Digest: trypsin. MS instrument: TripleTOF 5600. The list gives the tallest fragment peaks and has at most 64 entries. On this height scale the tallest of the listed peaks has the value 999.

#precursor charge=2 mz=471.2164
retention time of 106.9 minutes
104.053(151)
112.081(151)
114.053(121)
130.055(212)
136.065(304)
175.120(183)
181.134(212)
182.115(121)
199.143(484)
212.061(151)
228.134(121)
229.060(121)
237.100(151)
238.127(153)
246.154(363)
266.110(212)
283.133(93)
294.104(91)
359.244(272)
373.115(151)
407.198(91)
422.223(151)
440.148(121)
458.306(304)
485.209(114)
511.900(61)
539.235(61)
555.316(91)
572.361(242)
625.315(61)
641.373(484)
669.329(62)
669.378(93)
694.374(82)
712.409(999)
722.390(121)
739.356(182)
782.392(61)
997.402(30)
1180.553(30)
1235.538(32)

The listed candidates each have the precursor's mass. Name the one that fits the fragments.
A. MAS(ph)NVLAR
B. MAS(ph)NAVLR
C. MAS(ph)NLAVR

MAS(ph)NVLAR, labeled A. b and y ion matches: 6 for A, 4 for B and 4 for C.

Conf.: 99%
Assignments: 104.053 imm(M) | 175.120 y(1) | 246.154 y(2) | 359.244 y(3) | 422.223 parent-H3PO4^2 | 458.306 y(4) | 485.209 b(5)-H3PO4 | 555.316 y(5)-NH3 | 572.361 y(5) | 641.373 y(6)-H3PO4 | 669.329 b(7)-H3PO4 | 712.409 y(7)-H3PO4 | 739.356 y(6)